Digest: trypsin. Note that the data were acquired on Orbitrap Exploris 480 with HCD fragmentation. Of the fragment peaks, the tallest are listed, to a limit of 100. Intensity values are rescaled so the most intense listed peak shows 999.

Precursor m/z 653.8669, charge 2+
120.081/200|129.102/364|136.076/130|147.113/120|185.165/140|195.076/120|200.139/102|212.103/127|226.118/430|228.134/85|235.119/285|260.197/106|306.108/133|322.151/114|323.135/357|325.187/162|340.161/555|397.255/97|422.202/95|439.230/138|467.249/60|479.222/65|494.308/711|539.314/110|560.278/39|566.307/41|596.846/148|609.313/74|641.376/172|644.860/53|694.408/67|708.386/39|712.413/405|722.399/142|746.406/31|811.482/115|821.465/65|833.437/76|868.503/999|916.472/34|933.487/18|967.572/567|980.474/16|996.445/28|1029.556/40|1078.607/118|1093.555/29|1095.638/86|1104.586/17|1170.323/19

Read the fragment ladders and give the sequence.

Precursor neutral mass is 1305.719 Da (m/z 653.8669, charge state 2+).

Reading from the C-terminal end, the y series starts at water plus a proton (19.018):
y1 147.113: +128.095 = K
y2 260.197: +113.084 = L/I
y3 397.255: +137.058 = H
y4 494.308: +97.053 = P
y5 641.376: +147.068 = F
y6 712.413: +71.037 = A
y7 811.482: +99.069 = V
y8 868.503: +57.021 = G
y9 967.572: +99.069 = V
y10 1095.638: +128.066 = Q
From the last y ion up to MH+: 211.09 = tentatively N + P, order unknown

b ions, from the N-terminus, starting at a proton (1.007):
b2 212.103: +211.096 = tentatively N + P, order unknown
b3 340.161: +128.058 = Q
b4 439.230: +99.069 = V

Result: [211.096 Da]QVGVAFPHLK, incomplete where a mass is shown. Mass does not tell L from I, so L stands for either.

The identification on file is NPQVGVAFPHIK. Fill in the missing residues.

NP weighs 211.096, for the gap of 211.096.
The peptide's calculated mass is 1305.719 Da.

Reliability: near certain
Interpreted peaks: 147.113: y1, 260.197: y2, 397.255: y3, 494.308: y4, 641.376: y5, 712.413: y6, 811.482: y7, 868.503: y8, 967.572: y9, 1095.638: y10, 596.846: y11++, 212.103: b2, 340.161: b3, 439.230: b4, 129.102: y1-H2O, 1078.607: y10-NH3, 195.076: b2-NH3, 322.151: b3-H2O, 323.135: b3-NH3, 422.202: b4-NH3, 479.222: b5-NH3, 644.860: p-H2O++, 200.139: int QV-CO, 226.118: int PQ, 228.134: int QV, 235.119: int PH, 325.187: int PQV, 120.081: Imm-F